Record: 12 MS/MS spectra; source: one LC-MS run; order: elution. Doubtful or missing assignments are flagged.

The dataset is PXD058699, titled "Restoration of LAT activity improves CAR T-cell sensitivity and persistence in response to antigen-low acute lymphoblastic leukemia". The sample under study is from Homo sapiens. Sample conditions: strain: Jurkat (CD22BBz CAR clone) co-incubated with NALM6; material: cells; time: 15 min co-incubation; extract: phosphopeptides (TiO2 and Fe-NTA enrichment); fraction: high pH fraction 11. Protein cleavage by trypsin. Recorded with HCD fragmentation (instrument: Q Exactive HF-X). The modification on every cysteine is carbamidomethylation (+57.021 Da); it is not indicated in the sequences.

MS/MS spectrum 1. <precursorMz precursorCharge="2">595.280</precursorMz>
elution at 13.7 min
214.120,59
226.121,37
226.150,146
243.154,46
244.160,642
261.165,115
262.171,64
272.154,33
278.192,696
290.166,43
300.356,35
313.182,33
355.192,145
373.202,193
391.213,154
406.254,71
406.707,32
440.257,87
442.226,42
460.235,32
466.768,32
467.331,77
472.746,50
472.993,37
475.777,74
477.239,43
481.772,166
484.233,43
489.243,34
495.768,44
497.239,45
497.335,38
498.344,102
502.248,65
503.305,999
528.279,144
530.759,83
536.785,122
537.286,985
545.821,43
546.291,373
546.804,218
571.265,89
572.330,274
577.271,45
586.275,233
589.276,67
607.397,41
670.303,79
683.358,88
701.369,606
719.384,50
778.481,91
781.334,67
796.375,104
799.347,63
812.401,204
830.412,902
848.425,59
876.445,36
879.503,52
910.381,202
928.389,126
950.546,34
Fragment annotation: 226.121 -> internal PQ | 244.160 -> b2-18 | 261.165 -> y2-17 | 262.171 -> b2 | 278.192 -> y2 | 373.202 -> b3-18 | 391.213 -> b3 | 406.254 -> y3 | 481.772 -> y8-98(2+) | 502.248 -> b4-18 | 503.305 -> y4 | 530.759 -> y8(2+) | 546.291 -> precursor-98(2+) | 572.330 -> y5-98 | 586.275 -> precursor-18(2+) | 589.276 -> b5-98 | 670.303 -> y5 | 701.369 -> y6-98 | 781.334 -> y6-18 | 799.347 -> y6 | 830.412 -> y7-98 | 910.381 -> y7-18 | 928.389 -> y7
Best match: EK[Label:2H(4)]EES[Phospho]PQPR[Label:13C(6)]
Chance of being right: 99%
Bonds covered: 7 of 8
Protein's organism: Homo sapiens
Measured neutral mass: 1188.545 Da
Order not shown by the fragments: P8-R9

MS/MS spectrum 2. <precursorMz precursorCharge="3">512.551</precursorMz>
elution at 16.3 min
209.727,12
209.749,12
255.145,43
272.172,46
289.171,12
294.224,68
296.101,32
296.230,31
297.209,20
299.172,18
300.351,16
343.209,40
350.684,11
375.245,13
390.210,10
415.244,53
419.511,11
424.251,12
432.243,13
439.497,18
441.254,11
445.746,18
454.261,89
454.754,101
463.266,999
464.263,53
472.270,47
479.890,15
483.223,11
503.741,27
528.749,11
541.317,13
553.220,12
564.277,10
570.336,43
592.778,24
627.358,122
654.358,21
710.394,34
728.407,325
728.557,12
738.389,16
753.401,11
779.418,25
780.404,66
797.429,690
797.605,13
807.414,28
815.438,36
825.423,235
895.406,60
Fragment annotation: 350.684 -> y6(2+) | 479.890 -> precursor-98(3+) | 528.749 -> y10(2+) | 564.277 -> y11(2+) | 592.778 -> y12(2+)
Best match: SS[Phospho]PGAGPSDHHSASR[Label:13C(6)]
Chance of being right: 35%
Alternatives: S[Phospho]SPGAGPSDHHSASR[Label:13C(6)] (15%)
Measured neutral mass: 1534.631 Da

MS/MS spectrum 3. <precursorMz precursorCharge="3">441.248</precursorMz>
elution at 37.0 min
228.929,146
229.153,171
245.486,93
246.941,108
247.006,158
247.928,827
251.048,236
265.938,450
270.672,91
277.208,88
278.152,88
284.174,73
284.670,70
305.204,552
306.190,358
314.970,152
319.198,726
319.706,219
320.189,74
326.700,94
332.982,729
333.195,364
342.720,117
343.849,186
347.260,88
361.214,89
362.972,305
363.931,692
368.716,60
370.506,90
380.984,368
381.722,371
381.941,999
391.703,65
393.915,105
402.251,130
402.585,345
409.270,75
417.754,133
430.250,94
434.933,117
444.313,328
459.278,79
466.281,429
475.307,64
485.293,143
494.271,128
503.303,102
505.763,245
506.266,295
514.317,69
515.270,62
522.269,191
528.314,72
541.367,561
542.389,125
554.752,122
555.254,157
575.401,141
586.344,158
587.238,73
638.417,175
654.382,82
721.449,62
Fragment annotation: 277.208 -> a3 | 305.204 -> b3 | 347.260 -> y3 | 402.251 -> b4 | 444.313 -> y4 | 475.307 -> a5 | 485.293 -> b5-18 | 503.303 -> b5 | 541.367 -> y5 | 586.344 -> b6-98 | 638.417 -> y6 | 721.449 -> y7-98
Best match: R[Label:13C(6)]AAPTT[Phospho]PPPPVK[Label:2H(4)]
Chance of being right: 95%
Alternatives: R[Label:13C(6)]AAPT[Phospho]TPPPPVK[Label:2H(4)] (5%)
Bonds covered: 7 of 11
Protein's organism: Homo sapiens
Measured neutral mass: 1320.722 Da
Order not shown by the fragments: R1-A3, P10-K12

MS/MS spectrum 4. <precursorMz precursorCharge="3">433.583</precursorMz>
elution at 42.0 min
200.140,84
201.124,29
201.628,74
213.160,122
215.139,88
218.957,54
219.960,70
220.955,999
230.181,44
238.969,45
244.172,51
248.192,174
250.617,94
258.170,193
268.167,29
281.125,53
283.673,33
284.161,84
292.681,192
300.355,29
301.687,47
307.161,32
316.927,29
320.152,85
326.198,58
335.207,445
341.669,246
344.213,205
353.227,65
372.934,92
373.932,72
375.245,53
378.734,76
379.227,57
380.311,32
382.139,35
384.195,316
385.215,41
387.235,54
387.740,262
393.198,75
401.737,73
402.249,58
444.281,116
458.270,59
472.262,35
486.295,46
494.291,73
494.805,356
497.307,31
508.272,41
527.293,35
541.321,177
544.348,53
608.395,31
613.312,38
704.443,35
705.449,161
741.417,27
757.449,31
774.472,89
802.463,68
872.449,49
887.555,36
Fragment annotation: 213.160 -> b2 | 230.181 -> y2-18 | 248.192 -> y2 | 353.227 -> y6(2+) | 380.311 -> y3 | 382.139 -> internal TIS[Phospho] | 387.740 -> y7-98(2+) | 444.281 -> y8-98(2+) | 494.805 -> y9-98(2+) | 608.395 -> y5 | 705.449 -> y6 | 774.472 -> y7-98 | 872.449 -> y7 | 887.555 -> y8-98
Best match: LVTIS[Phospho]PNNK[Label:2H(4)]PK[Label:2H(4)]
Chance of being right: 99%
Bonds covered: 6 of 10
Protein's organism: Homo sapiens
Measured neutral mass: 1297.727 Da
Order not shown by the fragments: L1-V2, T3-I4, P10-K11

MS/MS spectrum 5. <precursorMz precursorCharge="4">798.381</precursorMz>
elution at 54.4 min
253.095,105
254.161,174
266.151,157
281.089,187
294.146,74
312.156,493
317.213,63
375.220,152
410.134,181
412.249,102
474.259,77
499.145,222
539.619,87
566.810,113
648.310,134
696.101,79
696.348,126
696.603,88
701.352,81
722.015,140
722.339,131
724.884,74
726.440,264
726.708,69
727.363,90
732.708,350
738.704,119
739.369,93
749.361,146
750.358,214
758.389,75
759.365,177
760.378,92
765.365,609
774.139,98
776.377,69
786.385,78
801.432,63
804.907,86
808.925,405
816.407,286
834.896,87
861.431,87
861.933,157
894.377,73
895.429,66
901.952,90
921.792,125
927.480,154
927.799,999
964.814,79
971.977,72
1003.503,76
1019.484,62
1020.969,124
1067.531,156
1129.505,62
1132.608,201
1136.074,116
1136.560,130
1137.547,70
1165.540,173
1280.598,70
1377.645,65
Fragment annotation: 253.095 -> a2 | 281.089 -> b2 | 312.156 -> b3-98 | 317.213 -> internal PSK[Label:2H(4)] | 375.220 -> y3 | 410.134 -> b3 | 539.619 -> y16(3+) | 566.810 -> y11(2+) | 648.310 -> y6 | 696.101 -> y29(4+) | 696.348 -> y29(4+) isotope | 696.603 -> y29(4+) 2nd isotope | 701.352 -> y7-18 | 724.884 -> y14(2+) | 808.925 -> y16(2+) | 816.407 -> y8 | 895.429 -> y28(3+) | 927.799 -> y29(3+) | 1003.503 -> y21(2+) | 1067.531 -> y23(2+) | 1132.608 -> y11 | 1136.074 -> y24(2+)
Best match: S[Phospho]LEPAENVHGAGGGAFPASQTPSK[Label:2H(4)]PASADGHR[Label:13C(6)]
Chance of being right: 90%
Bonds covered: 12 of 31
Protein's organism: Homo sapiens
Measured neutral mass: 3189.495 Da
Order not shown by the fragments: S1-L2, A5-V8, G10-A11, G12-F16, P17-A18, S19-T21, P22-K24, P25-A26, S27-D29, G30-R32

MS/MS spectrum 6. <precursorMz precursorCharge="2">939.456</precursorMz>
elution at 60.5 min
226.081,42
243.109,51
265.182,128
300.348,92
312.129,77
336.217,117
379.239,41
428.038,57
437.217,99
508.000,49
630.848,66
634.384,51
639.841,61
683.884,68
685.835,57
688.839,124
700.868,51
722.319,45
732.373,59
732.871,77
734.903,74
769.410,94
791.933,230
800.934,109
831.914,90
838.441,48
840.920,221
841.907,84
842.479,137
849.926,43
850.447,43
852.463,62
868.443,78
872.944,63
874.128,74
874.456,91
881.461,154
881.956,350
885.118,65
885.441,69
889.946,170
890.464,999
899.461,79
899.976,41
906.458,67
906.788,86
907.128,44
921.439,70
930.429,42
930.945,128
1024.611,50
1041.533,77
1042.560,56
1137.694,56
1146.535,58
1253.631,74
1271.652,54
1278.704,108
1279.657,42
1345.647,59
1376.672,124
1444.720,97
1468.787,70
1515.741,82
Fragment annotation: 226.081 -> b2-17 | 243.109 -> b2 | 265.182 -> y2 | 312.129 -> b3-98 | 336.217 -> y3 | 634.384 -> y6 | 722.319 -> b12(2+) | 732.373 -> y7-17 | 734.903 -> y13(2+) | 769.410 -> y14-98(2+) | 890.464 -> precursor-98(2+) | 930.945 -> precursor-17(2+) | 1024.611 -> y9 | 1137.694 -> y10 | 1146.535 -> b10-98 | 1345.647 -> b12-98 | 1444.720 -> b13-98 | 1468.787 -> y13 | 1515.741 -> b14-98
Best match: NQS[Phospho]SEDILR[Label:13C(6)]DAQVANK[Label:2H(4)]
Chance of being right: 98%
Bonds covered: 8 of 15
Protein's organism: Homo sapiens
Measured neutral mass: 1876.897 Da
Order not shown by the fragments: N1-Q2, S4-D6, L8-D10, A11-Q12, N15-K16

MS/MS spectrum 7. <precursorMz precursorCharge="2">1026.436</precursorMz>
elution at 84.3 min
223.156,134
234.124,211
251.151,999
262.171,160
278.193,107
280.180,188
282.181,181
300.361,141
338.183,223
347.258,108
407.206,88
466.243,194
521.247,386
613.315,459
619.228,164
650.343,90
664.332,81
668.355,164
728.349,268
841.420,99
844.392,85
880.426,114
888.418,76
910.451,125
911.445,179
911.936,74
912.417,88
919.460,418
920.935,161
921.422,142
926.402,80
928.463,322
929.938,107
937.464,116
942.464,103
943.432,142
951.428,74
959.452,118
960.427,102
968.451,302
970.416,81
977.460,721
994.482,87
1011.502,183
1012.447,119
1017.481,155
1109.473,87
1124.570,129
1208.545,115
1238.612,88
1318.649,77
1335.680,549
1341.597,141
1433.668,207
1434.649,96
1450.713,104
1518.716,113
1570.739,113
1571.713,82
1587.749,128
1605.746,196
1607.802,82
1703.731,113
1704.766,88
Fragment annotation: 223.156 -> a2 | 251.151 -> b2 | 262.171 -> y2-18 | 280.180 -> y2 | 338.183 -> b3 | 407.206 -> b4-98 | 466.243 -> y4 | 521.247 -> b5-98 | 613.315 -> y5 | 619.228 -> b5 | 728.349 -> y6 | 841.420 -> y7 | 942.464 -> y8 | 977.460 -> precursor-98(2+) | 1011.502 -> y9-98 | 1109.473 -> y9 | 1124.570 -> y10-98 | 1238.612 -> y11-98 | 1335.680 -> y12-98 | 1341.597 -> b12-98 | 1433.668 -> y12 | 1703.731 -> y15-98
Best match: LHSS[Phospho]NPNLS[Phospho]TLDFGEEK[Label:2H(4)]
Chance of being right: 85%
Alternatives: LHS[Phospho]SNPNLS[Phospho]TLDFGEEK[Label:2H(4)] (5%)
Bonds covered: 10 of 16
Protein's organism: Homo sapiens
Measured neutral mass: 2050.857 Da
Order not shown by the fragments: L1-H2, S4-N5, P6-L8, G14-E15, E16-K17

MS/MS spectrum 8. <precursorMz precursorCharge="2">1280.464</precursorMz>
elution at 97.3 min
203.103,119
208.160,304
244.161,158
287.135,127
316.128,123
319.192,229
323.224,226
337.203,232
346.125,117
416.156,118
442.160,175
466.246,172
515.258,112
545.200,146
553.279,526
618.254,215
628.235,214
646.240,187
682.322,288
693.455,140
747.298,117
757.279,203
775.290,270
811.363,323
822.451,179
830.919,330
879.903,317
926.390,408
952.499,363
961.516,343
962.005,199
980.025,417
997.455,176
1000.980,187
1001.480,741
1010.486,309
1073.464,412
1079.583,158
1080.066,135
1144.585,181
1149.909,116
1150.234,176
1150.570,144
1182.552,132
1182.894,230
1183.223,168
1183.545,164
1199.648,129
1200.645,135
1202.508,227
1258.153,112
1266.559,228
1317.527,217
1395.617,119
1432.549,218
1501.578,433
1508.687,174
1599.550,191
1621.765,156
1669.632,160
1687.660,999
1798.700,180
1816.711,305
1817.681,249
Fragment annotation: 203.103 -> a2 | 208.160 -> y2 | 316.128 -> internal WE | 319.192 -> y3-18 | 337.203 -> y3 | 346.125 -> b3 | 416.156 -> internal DGGW | 442.160 -> b5-18 | 466.246 -> y4 | 553.279 -> y5 | 628.235 -> b6-18 | 682.322 -> y6 | 747.298 -> a7 | 757.279 -> b7-18 | 775.290 -> b7 | 811.363 -> y7 | 926.390 -> y8 | 1073.464 -> y9 | 1202.508 -> y10 | 1317.527 -> y11 | 1432.549 -> y12 | 1501.578 -> y13-98 | 1599.550 -> y13 | 1687.660 -> y14-98 | 1816.711 -> y15-98
Best match: TEDGGWEWS[Phospho]DDEFDEESEEGK[Label:2H(4)]
Chance of being right: 99%
Bonds covered: 14 of 20
Protein's organism: Homo sapiens
Measured neutral mass: 2558.913 Da
Order not shown by the fragments: T1-D3, G4-E7, G20-K21

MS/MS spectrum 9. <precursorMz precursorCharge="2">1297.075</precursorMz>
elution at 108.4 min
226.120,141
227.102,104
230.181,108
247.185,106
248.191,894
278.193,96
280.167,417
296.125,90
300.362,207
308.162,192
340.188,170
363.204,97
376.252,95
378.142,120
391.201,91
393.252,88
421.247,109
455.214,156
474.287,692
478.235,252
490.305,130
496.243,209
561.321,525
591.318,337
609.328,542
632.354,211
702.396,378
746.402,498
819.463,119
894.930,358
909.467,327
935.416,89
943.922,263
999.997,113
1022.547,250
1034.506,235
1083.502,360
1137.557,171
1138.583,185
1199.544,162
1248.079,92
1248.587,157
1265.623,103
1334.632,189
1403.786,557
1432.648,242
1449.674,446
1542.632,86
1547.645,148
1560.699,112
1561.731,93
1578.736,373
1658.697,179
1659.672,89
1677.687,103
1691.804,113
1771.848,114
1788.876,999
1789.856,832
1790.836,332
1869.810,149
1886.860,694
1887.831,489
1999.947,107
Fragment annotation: 227.102 -> internal EP | 230.181 -> y2-18 | 248.191 -> y2 | 340.188 -> internal PIE | 378.142 -> internal PS[Phospho]L | 391.201 -> internal LYN | 455.214 -> internal PIED | 474.287 -> y4 | 496.243 -> b5-98 | 561.321 -> y5 | 609.328 -> b6-98 | 632.354 -> y6 | 746.402 -> y7 | 819.463 -> b8-98 | 894.930 -> y16-98(2+) | 909.467 -> y8 | 935.416 -> y16-17(2+) | 943.922 -> y16(2+) | 1022.547 -> y9 | 1083.502 -> y19-98(2+) | 1137.557 -> y10 | 1248.079 -> precursor-98(2+) | 1248.587 -> y11-17 | 1265.623 -> y11 | 1334.632 -> y12-98 | 1432.648 -> y12 | 1449.674 -> y13-98 | 1547.645 -> y13 | 1578.736 -> y14-98 | 1658.697 -> y14-18 | 1659.672 -> y14-17 | 1691.804 -> y15-98 | 1788.876 -> y16-98 | 1869.810 -> y16-17 | 1886.860 -> y16 | 1999.947 -> y17
Best match: LSEPS[Phospho]LPIEDS[Phospho]QDLYNASPEPK[Label:2H(4)]
Chance of being right: 70%
Alternatives: LS[Phospho]EPSLPIEDS[Phospho]QDLYNASPEPK[Label:2H(4)] (25%)
Protein's organism: Homo sapiens
Measured neutral mass: 2592.135 Da

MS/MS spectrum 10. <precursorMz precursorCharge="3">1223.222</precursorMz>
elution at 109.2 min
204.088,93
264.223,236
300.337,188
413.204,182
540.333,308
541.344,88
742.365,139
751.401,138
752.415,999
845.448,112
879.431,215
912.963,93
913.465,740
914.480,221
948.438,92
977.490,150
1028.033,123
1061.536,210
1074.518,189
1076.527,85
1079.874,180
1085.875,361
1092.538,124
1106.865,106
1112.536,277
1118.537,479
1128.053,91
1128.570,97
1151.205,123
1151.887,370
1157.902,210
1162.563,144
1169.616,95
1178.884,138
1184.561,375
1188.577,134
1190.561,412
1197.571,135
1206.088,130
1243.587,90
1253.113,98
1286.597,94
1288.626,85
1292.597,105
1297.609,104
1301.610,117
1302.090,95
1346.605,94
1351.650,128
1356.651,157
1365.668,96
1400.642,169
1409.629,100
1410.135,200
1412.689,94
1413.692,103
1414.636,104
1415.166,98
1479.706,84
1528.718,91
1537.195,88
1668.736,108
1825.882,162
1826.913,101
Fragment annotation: 264.223 -> y2 | 413.204 -> internal DPSL | 540.333 -> y4 | 742.365 -> b7 | 752.415 -> y6 | 879.431 -> b8 | 913.465 -> y15(2+) | 948.438 -> b9-98 | 977.490 -> y16(2+) | 1028.033 -> y17(2+) | 1061.536 -> b10-98 | 1092.538 -> y18(2+) | 1128.053 -> y19(2+) | 1162.563 -> y20-98(2+) | 1190.561 -> precursor-98(3+) | 1206.088 -> y21-98(2+) | 1409.629 -> b25-98(2+) | 1410.135 -> b25-98(2+) isotope | 1414.636 -> y24-98(2+) | 1528.718 -> y26-98(2+) | 1668.736 -> y28-18(2+)
Best match: TDPSLDLHS[Phospho]LSS[Phospho]AETQPAQEELR[Label:13C(6)]EDPDFEIK[Label:2H(4)]
Chance of being right: 65%
Alternatives: TDPSLDLHS[Phospho]LS[Phospho]SAETQPAQEELR[Label:13C(6)]EDPDFEIK[Label:2H(4)] (15%)
Measured neutral mass: 3666.644 Da

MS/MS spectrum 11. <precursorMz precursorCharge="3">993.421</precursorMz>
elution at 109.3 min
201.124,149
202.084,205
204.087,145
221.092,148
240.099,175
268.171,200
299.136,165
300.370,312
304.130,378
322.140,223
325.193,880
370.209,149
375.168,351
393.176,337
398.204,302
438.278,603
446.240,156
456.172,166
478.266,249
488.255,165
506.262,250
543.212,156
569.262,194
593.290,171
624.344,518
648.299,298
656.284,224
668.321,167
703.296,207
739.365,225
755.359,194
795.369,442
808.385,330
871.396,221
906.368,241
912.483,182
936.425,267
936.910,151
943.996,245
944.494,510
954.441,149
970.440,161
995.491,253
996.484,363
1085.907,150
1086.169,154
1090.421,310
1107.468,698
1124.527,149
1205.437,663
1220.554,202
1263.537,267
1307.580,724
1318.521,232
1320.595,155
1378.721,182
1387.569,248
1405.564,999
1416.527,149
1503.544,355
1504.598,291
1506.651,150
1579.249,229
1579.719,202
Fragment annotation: 201.124 -> internal LS | 221.092 -> b2 | 268.171 -> y2 | 304.130 -> b3-18 | 322.140 -> b3 | 325.193 -> y3 | 375.168 -> b4-18 | 393.176 -> b4 | 438.278 -> y4 | 456.172 -> internal PDEN | 478.266 -> a5 | 488.255 -> b5-18 | 506.262 -> b5 | 569.262 -> internal PDENL | 593.290 -> b6 | 624.344 -> y6 | 668.321 -> internal PDENLV | 739.365 -> y7 | 808.385 -> b8 | 906.368 -> y8 | 1090.421 -> y10-98 | 1205.437 -> y11-98 | 1263.537 -> b12 | 1318.521 -> y12-98 | 1405.564 -> y13-98 | 1503.544 -> y13
Best match: GYTALSQSPDENLVSLDS[Phospho]DS[Phospho]DGELGSR[Label:13C(6)]
Chance of being right: 99%
Bonds covered: 14 of 26
Protein's organism: Homo sapiens
Measured neutral mass: 2977.241 Da
Order not shown by the fragments: G1-Y2, Q7-S8, P9-N12, L13-V14, S15-D19, G22-E23, S26-R27

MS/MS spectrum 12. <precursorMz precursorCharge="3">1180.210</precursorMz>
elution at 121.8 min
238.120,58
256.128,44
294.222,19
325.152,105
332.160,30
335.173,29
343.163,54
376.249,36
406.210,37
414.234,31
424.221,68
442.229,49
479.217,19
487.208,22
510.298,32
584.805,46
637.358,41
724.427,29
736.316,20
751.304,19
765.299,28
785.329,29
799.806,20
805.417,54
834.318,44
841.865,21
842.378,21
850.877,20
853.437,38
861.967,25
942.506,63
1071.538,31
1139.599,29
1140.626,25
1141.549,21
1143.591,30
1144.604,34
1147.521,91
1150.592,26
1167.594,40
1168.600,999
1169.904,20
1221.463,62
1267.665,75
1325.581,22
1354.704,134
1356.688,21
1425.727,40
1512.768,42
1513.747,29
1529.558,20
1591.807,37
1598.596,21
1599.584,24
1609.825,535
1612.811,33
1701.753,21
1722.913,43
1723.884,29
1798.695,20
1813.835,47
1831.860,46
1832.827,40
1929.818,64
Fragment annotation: 238.120 -> internal PSA-18 | 256.128 -> internal PSA | 294.222 -> y2 | 332.160 -> b3-18 | 343.163 -> internal PSAS | 442.229 -> internal PSASV | 479.217 -> b4 | 510.298 -> y4 | 584.805 -> y10(2+) | 724.427 -> y6 | 765.299 -> b14(2+) | 799.806 -> b15-18(2+) | 805.417 -> y15(2+) | 853.437 -> y16-17(2+) | 861.967 -> y16(2+) | 942.506 -> y8 | 1071.538 -> y9 | 1150.592 -> y10-18 | 1168.600 -> y10 | 1221.463 -> b12-98 | 1267.665 -> y11 | 1354.704 -> y12 | 1425.727 -> y13 | 1512.768 -> y14 | 1529.558 -> b14 | 1591.807 -> y15-18 | 1598.596 -> b15-18 | 1609.825 -> y15 | 1722.913 -> y16 | 1798.695 -> b17-18 | 1831.860 -> b18-98 | 1929.818 -> b18
Best match: YSVEASS[Phospho]PGHGS[Phospho]PLSSLLPSASVPESMTISELR[Label:13C(6)]
Chance of being right: 55%
Alternatives: YSVEAS[Phospho]SPGHGS[Phospho]PLSSLLPSASVPESMTISELR[Label:13C(6)] (20%); YSVEAS[Phospho]S[Phospho]PGHGSPLSSLLPSASVPESMTISELR[Label:13C(6)] (10%)
Protein's organism: Homo sapiens
Measured neutral mass: 3537.608 Da